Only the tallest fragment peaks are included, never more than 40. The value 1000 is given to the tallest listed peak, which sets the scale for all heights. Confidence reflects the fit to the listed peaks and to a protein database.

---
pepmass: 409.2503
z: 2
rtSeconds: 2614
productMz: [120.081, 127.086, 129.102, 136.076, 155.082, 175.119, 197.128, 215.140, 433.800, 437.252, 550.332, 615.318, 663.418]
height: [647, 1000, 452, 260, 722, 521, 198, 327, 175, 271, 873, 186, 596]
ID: GPIIYVR (prob. 0.99)
Molecular formula: C39H64N10O9; Calculated mass: 816.4858 Da; Precursor mass error: +0.3 ppm; Cleavages seen: 4 of 6; From protein: RNP domain protein (AFUA_6G12300, Q4WLU4); Position in protein: 376-382; Order not shown by the fragments: G1-P2, Y5-V6
Fragment annotation:
175.119	y1
437.252	y3
550.332	y4
663.418	y5
155.082	b2
127.086	a2
136.076	imm Y

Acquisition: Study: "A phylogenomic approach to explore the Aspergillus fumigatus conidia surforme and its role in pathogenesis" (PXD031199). Protease: trypsin. Instrument = Q Exactive HF.